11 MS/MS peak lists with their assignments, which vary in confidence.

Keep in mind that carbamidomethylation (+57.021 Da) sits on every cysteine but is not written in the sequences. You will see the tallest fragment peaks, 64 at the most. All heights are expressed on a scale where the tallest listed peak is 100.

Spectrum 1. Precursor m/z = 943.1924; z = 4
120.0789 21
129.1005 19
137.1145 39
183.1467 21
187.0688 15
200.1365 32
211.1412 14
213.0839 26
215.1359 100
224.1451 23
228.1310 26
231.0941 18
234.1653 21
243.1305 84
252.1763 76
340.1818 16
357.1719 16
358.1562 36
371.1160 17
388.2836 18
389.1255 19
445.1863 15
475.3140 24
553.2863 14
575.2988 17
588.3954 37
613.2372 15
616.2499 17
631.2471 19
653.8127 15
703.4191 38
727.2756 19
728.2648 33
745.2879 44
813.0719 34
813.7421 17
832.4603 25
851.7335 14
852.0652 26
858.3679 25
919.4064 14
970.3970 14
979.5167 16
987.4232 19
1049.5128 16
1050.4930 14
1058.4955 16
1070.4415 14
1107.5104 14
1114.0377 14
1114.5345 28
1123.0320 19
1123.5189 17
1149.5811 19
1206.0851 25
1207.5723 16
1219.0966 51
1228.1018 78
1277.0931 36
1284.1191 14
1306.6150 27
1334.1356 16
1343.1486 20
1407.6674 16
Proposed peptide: IEDSGENLETEPLESQDR[Label:13C(6)15N(4)]ELLDTS[Phospho]FEDLSK[Label:13C(6)15N(2)]PK[Label:13C(6)15N(2)], medium; else IEDSGENLETEPLESQDR[Label:13C(6)15N(4)]ELLDT[Phospho]SFEDLSK[Label:13C(6)15N(2)]PK[Label:13C(6)15N(2)], very low
Fragment ions (best match):
215.1359,a2
243.1305,b2
1228.1018,y21-H3PO4++
252.1763,y2
745.2879,b7
137.1145,y1-H2O
703.4191,y6
588.3954,y5
358.1562,b3
1277.0931,y21++
728.2648,b7-NH3
200.1365,NL-CO internal
852.0652,y21+++ iso1
213.0839,ET-H2O internal
228.1310,NL internal
832.4603,y7
858.3679,b8
475.3140,y4
224.1451,SK[Label:13C(6)15N(2)] internal
183.1467,PL-CO internal
120.0789,immonium F
234.1653,y2-H2O
1343.1486,y23-H3PO4++
389.1255,EDSG internal
1123.0320,y19-H3PO4++
1149.5811,y10-H3PO4
631.2471,b6
727.2756,b7-H2O
987.4232,b9
231.0941,ET internal
388.2836,y3
1123.5189,y19-H3PO4++ iso1
575.2988,y10-H3PO4++
979.5167,y8
340.1818,EPL internal
1407.6674,y24-H3PO4++
357.1719,ENL internal
613.2372,b6-H2O
187.0688,GE internal
445.1863,b4
1070.4415,b10-H2O
851.7335,y21+++
970.3970,b9-NH3
1107.5104,y18++
211.1412,PL internal

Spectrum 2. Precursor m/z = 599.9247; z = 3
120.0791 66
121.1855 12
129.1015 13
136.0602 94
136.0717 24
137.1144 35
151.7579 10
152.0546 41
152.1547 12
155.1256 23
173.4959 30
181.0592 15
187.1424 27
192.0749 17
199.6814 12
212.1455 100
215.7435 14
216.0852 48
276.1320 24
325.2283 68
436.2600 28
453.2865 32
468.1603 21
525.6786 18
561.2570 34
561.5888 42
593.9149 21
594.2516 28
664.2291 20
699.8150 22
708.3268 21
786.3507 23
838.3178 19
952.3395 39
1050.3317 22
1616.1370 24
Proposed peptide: QSS[Phospho]SSR[Label:13C(6)15N(4)]DDNMFQIGK[Label:13C(6)15N(2)], low; else QS[Phospho]SSSR[Label:13C(6)15N(4)]DDNMFQIGK[Label:13C(6)15N(2)], low; else QSSS[Phospho]SR[Label:13C(6)15N(4)]DDNMFQIGK[Label:13C(6)15N(2)], very low
Fragment ions (best match):
212.1455,y2
325.2283,y3
120.0791,immonium F
137.1144,y1-H2O
453.2865,y4
436.2600,y4-NH3
594.2516,prec-NH3+++
276.1320,FQ internal
155.1256,y1
786.3507,y14-H3PO4++
1050.3317,b9-NH3
699.8150,y12-NH3++
468.1603,b8-H2O++
708.3268,y12++
593.9149,prec-H2O+++
664.2291,b11-H2O++

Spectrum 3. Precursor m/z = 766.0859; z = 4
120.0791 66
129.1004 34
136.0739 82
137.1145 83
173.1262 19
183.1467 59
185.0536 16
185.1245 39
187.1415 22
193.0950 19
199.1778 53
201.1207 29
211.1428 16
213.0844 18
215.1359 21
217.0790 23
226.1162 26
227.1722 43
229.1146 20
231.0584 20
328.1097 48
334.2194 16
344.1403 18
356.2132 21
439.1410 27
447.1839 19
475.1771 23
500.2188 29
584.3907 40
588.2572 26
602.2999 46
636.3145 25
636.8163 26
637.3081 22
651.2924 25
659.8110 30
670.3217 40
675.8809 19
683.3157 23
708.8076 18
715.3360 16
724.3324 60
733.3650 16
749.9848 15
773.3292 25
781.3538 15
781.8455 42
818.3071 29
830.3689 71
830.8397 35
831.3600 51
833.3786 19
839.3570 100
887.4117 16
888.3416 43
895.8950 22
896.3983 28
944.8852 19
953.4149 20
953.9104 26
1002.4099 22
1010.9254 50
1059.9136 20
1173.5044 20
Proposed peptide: ILEPDDFLDDLDDEDYEEDT[Phospho]PK[Label:13C(6)15N(2)]R[Label:13C(6)15N(4)]R[Label:13C(6)15N(4)], high
Fragment ions:
839.3570,y13-H3PO4++
136.0739,immonium Y
830.3689,b7
120.0791,immonium F
724.3324,y11-H3PO4++
199.1778,a2
831.3600,b7 iso1
1010.9254,y16-H3PO4++
328.1097,PDD internal
602.2999,y9-H3PO4++
227.1722,b2
888.3416,y13++
781.8455,y12-H3PO4++
584.3907,y4
185.1245,y1
830.8397,y12++
659.8110,y10-H3PO4++
201.1207,LD-CO internal
896.3983,y14-H3PO4++ iso1
588.2572,PDDFL internal
953.9104,y15-H3PO4++ iso1
651.2924,y9++
773.3292,y11++
475.1771,PDDF internal
683.3157,b6
895.8950,y14-H3PO4++
1002.4099,y15++
356.2132,b3
1173.5044,b10
953.4149,y15-H3PO4++
229.1146,LD internal
1059.9136,y16++
231.0584,DD internal
944.8852,y14++
344.1403,LDD internal
213.0844,PD internal
708.8076,y10++
334.2194,y5-H3PO4++

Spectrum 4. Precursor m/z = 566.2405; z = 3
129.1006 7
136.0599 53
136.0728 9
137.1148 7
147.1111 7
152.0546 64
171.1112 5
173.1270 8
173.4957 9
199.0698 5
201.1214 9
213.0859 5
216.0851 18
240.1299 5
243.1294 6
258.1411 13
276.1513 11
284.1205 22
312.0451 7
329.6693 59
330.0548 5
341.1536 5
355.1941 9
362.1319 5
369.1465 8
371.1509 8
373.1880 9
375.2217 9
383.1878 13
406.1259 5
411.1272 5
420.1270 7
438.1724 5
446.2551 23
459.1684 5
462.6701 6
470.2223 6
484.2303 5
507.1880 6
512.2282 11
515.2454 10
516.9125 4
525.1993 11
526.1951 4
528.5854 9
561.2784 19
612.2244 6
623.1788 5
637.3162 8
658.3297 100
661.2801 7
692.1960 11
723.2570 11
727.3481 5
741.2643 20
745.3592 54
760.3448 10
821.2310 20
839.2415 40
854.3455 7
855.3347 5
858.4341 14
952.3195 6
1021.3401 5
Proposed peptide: SSGHS[Phospho]SSELSPDAVEK, low; else SSGHSS[Phospho]SELSPDAVEK, very low; else SS[Phospho]GHSSSELSPDAVEK, very low; else S[Phospho]SGHSSSELSPDAVEK, very low
Fragment ions (best match):
658.3297,y6
329.6693,y6++
745.3592,y7
839.2415,b8
446.2551,y4
284.1205,PDA internal
741.2643,b8-H3PO4
821.2310,b8-H2O
561.2784,y5
858.4341,y8
383.1878,PDAV internal
258.1411,y2-H2O
276.1513,y2
525.1993,b6-H3PO4
512.2282,PDAVE internal
692.1960,b7-H2O
373.1880,y7++
201.1214,LS internal
375.2217,y3
371.1509,SPDA internal
369.1465,b4
173.1270,LS-CO internal
147.1111,y1
854.3455,b9-H3PO4
129.1006,y1-H2O
420.1270,b8++
952.3195,b9
243.1294,EL internal
612.2244,b7-H3PO4
623.1788,b6
213.0859,PD internal
727.3481,y7-H2O
341.1536,a4
171.1112,AV internal
438.1724,b5-H3PO4
1021.3401,b10-H2O
411.1272,b8-H2O++
855.3347,b9-H3PO4 iso1
526.1951,b6-H3PO4 iso1

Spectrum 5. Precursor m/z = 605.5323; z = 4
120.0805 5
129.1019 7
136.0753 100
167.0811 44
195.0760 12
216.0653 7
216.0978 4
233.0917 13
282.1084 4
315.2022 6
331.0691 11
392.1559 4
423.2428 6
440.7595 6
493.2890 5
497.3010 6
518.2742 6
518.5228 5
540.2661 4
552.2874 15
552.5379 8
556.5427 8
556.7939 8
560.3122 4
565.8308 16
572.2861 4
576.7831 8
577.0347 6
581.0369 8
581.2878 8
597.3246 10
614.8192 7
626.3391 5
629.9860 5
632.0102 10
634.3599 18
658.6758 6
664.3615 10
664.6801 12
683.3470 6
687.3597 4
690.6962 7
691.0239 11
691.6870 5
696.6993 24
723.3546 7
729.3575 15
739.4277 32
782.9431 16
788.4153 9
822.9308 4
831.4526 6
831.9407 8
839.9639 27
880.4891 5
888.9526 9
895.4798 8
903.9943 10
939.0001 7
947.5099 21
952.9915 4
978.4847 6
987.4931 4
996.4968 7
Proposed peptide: YS[Phospho]PSQNSPIHHIPSRRS[Phospho]PAK, medium; else YS[Phospho]PSQNSPIHHIPS[Phospho]RRSPAK, very low
Fragment ions (best match):
136.0753,immonium Y
739.4277,y13-H3PO4++
839.9639,y15-H3PO4++
947.5099,y17-H3PO4++
634.3599,y11-H3PO4++
782.9431,y14-H3PO4++
565.8308,y10-H3PO4++
233.0917,b2-H3PO4
331.0691,b2
903.9943,y16-H3PO4++
788.4153,y13++
888.9526,y15++
581.0369,prec-H3PO4++++
831.9407,y14++
581.2878,prec-H3PO4++++ iso1
614.8192,y10++
129.1019,y1-H2O
996.4968,y17++
315.2022,y3
978.4847,y8
440.7595,y8-H3PO4++
683.3470,y11++
497.3010,y9-H3PO4++
987.4931,y17-H2O++
216.0978,SQ internal
952.9915,y16++
822.9308,y14-H2O++

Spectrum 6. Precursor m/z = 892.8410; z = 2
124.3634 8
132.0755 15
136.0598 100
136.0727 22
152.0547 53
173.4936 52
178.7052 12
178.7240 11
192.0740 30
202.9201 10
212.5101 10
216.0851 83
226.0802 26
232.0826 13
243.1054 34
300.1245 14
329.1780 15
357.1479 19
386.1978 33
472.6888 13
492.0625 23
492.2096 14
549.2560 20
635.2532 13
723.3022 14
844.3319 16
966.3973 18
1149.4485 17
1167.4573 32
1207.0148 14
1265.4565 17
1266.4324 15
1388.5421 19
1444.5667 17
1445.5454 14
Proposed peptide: NQGGYGGSSSS[Phospho]SSYGSGR[Label:13C(6)15N(4)], very low; else NQGGYGGSS[Phospho]SSSSYGSGR[Label:13C(6)15N(4)], very low; else NQGGYGGSSS[Phospho]SSSYGSGR[Label:13C(6)15N(4)], very low; else NQGGYGGSSSSSS[Phospho]YGSGR[Label:13C(6)15N(4)], very low
Fragment ions (best match):
243.1054,b2
386.1978,y4
1167.4573,y13-H3PO4
226.0802,b2-NH3
136.0727,immonium Y
549.2560,y5
357.1479,b4
966.3973,y10-H3PO4
1265.4565,y13
1444.5667,y16-H3PO4
329.1780,y3
1445.5454,b16-H3PO4
300.1245,b3
723.3022,y7

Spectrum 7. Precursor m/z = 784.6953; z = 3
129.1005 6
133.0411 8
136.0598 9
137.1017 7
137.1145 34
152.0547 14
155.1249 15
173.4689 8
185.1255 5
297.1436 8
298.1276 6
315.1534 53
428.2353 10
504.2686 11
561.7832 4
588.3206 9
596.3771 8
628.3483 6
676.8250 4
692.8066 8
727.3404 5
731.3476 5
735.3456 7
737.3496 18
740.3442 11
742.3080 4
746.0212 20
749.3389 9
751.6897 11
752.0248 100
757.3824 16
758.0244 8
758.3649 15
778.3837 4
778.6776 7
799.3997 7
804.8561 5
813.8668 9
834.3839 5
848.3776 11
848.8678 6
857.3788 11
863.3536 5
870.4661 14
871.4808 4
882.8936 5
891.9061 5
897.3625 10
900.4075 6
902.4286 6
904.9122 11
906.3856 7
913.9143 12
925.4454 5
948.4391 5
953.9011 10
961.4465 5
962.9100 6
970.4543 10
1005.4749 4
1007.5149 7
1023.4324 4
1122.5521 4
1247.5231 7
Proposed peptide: R[Label:13C(6)15N(4)]K[Label:13C(6)15N(2)]TS[Phospho]DANETEDHLESLICK[Label:13C(6)15N(2)], medium; else R[Label:13C(6)15N(4)]K[Label:13C(6)15N(2)]T[Phospho]SDANETEDHLESLICK[Label:13C(6)15N(2)], very low
Fragment ions (best match):
752.0248,prec-H3PO4+++
315.1534,y2
137.1145,y1-H2O
757.3824,y6
155.1249,y1
870.4661,y7
913.9143,b16-H3PO4++
504.2686,y8++
857.3788,b15-H3PO4++
953.9011,b16-H2O++
970.4543,b17-H3PO4++
428.2353,y3
897.3625,b15-H2O++
749.3389,b13-H3PO4++
813.8668,b14-H3PO4++
692.8066,b12-H3PO4++
297.1436,y2-H2O
133.0411,immonium C(cam)
778.6776,prec-H2O+++
962.9100,b16++
628.3483,y5
298.1276,y2-NH3
902.4286,b8-H3PO4
1122.5521,y9
676.8250,y11++
561.7832,y9++
871.4808,y7 iso1

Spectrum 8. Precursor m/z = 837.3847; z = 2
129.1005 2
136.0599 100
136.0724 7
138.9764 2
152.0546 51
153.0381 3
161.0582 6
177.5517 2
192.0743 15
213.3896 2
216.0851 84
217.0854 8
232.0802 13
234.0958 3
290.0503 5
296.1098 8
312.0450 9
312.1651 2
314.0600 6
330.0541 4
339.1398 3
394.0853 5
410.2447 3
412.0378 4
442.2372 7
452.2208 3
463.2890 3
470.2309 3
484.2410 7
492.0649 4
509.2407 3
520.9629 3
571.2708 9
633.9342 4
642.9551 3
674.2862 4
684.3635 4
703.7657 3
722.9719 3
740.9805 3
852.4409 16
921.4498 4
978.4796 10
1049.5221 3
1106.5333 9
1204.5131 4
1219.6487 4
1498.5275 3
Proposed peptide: none found

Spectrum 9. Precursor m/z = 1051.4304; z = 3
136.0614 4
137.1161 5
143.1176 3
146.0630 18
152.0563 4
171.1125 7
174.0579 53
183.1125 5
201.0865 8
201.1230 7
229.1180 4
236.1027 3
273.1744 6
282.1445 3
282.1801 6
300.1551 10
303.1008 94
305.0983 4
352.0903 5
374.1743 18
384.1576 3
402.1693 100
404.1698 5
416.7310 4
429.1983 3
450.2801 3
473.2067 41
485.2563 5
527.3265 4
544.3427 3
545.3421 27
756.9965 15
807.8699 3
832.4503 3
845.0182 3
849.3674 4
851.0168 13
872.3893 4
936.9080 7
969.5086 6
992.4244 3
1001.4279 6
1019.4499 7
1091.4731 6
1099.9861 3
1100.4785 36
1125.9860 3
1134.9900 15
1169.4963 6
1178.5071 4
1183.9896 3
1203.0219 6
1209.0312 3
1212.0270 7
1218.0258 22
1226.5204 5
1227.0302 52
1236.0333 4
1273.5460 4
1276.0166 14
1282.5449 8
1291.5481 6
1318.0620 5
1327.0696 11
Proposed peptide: [Acetyl]-MEVAEPSS[Phospho]PTEEEEEEEEHSAEPR[Label:13C(6)15N(4)]PR[Label:13C(6)15N(4)], fairly high
Fragment ions:
402.1693,b3
303.1008,b2
174.0579,b1
1227.0302,y21-H3PO4++
473.2067,b4
1100.4785,y18++
545.3421,y4
146.0630,a1
374.1743,a3
1134.9900,y19-H3PO4++
1276.0166,y21++
1327.0696,y23-H3PO4++
300.1551,EVA internal
201.0865,AE internal
936.9080,y15++
201.1230,EV-CO internal
171.1125,VA internal
273.1744,y4++
1001.4279,y16++
969.5086,y8
1091.4731,y18-H2O++
1291.5481,y22-H3PO4++
282.1801,y2
352.0903,PSS[Phospho] internal
485.2563,y8++
1178.5071,y20-H3PO4++
872.3893,y14++
229.1180,EV internal
416.7310,y7++
527.3265,y4-H2O
282.1445,EVA-H2O internal
807.8699,y13++
992.4244,y16-H2O++
832.4503,y7
429.1983,EVAE internal
143.1176,VA-CO internal
1183.9896,y19++
384.1576,b3-H2O

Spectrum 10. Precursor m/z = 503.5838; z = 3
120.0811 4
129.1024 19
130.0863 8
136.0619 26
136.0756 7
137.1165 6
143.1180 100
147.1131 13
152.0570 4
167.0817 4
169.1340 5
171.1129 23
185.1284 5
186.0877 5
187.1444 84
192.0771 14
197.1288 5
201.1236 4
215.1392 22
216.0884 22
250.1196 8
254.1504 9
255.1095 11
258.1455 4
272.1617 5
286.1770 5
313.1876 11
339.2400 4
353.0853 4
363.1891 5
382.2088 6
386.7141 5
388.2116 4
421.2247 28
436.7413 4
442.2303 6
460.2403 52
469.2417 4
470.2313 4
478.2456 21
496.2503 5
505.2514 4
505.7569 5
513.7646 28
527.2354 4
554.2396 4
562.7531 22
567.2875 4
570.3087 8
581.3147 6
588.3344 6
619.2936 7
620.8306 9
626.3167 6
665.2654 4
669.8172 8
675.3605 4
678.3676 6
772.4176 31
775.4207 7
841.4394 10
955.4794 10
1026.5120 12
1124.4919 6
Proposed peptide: AVTIANS[Phospho]PSKPSEK, high
Fragment ions:
143.1180,a2
187.1444,TI-CO internal
460.2403,y4
772.4176,y7
421.2247,y8-H3PO4++
513.7646,y10-H3PO4++
171.1129,b2
562.7531,y10++
215.1392,TI internal
478.2456,y9-H3PO4++
129.1024,y1-H2O
147.1131,y1
1026.5120,y10-H3PO4
313.1876,PSK internal
955.4794,y9-H3PO4
841.4394,y8-H3PO4
620.8306,y12-H3PO4++
254.1504,b3-H2O
669.8172,y12++
130.0863,y1-NH3
619.2936,y11++
442.2303,y4-H2O
1124.4919,y10
588.3344,y5
626.3167,PSKPSE internal
186.0877,AN internal
363.1891,y3
272.1617,b3
286.1770,TIA internal
185.1284,IA internal
386.7141,y7++
197.1288,TI-H2O internal
675.3605,y6
201.1236,VT internal
258.1455,y2-H2O
353.0853,ANS[Phospho] internal
554.2396,y10-NH3++
527.2354,y9++

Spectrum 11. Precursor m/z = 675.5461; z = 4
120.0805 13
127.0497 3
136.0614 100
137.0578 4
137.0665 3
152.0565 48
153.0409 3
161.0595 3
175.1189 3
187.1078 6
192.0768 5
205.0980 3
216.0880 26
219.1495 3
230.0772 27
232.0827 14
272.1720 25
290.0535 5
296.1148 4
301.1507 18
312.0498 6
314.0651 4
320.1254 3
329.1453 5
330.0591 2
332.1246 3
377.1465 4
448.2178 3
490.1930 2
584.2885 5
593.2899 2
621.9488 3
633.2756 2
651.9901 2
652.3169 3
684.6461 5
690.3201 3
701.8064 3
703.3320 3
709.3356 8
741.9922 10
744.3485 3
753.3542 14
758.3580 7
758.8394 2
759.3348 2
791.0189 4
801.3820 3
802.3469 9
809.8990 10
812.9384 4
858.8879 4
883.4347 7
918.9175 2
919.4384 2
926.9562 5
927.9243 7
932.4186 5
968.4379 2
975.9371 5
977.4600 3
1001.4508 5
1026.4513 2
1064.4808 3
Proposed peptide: GGDVFGDTSFLSNHGGSSGSTHRS[Phospho]PR, medium; else GGDVFGDTSFLSNHGGSS[Phospho]GSTHRSPR, very low; else GGDVFGDTSFLSNHGGS[Phospho]SGSTHRSPR, very low; else GGDVFGDTSFLSNHGGSSGS[Phospho]THRSPR, very low
Fragment ions (best match):
230.0772,b3
272.1720,y2
301.1507,a4
753.3542,y15-H3PO4++
120.0805,immonium F
809.8990,y16-H3PO4++
741.9922,y21+++
802.3469,y15++
883.4347,y17-H3PO4++
932.4186,y17++
926.9562,y18-H3PO4++
584.2885,y12-H3PO4++
329.1453,b4
975.9371,y18++
684.6461,y19+++
858.8879,y16++
791.0189,y22+++
320.1254,FGD internal
977.4600,y8
175.1189,y1
1064.4808,y9
701.8064,y13++
621.9488,y17+++
633.2756,y12++
759.3348,y14++ iso1
1026.4513,y19++
758.8394,y14++

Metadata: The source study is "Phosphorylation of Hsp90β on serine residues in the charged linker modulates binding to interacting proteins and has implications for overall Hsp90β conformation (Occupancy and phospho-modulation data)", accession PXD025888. The sample was obtained from Homo sapiens. Acquisition instrument: Orbitrap Fusion.